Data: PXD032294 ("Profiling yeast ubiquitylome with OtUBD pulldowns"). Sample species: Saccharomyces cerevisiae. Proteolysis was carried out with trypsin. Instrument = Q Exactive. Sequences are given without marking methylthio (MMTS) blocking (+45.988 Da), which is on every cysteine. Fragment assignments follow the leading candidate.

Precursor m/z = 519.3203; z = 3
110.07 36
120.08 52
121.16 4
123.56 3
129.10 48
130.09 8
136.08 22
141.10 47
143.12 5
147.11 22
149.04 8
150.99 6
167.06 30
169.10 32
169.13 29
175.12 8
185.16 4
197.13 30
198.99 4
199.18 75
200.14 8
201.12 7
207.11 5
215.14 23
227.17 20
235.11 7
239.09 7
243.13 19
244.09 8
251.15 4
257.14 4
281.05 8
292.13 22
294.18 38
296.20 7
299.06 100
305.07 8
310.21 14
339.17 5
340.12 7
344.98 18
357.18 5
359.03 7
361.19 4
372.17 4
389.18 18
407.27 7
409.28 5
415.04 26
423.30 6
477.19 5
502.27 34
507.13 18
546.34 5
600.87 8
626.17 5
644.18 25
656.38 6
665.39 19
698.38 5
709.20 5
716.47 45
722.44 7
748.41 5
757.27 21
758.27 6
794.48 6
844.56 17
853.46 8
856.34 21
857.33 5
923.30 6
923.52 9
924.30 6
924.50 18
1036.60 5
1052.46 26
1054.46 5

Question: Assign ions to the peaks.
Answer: F immonium = 120.08 | y1-H2O = 129.10 | y1-NH3 = 130.09 | y1 = 147.11 | a2 = 199.18 | b2 = 227.17 | y2 = 294.18 | y5 2+ = 310.21 | y3 = 407.27 | int PVII = 423.30 | y10 2+ = 600.87 | y11-H2O 2+ = 656.38 | y11 2+ = 665.39 | y6 = 716.47 | y7 = 844.56 | b9 = 1036.60

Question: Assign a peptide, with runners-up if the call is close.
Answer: LLELNEKPVIIFK (99%)

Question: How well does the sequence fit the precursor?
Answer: Error +0.4 ppm vs. calculated m/z 519.3201.

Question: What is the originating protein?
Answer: Protein STE50 (STE50, P25344), residues 297 to 309.

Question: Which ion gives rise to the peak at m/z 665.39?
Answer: That's y11 2+ at m/z 665.39, in other words the last 11 residues (ELNEKPVIIFK), charge 2+.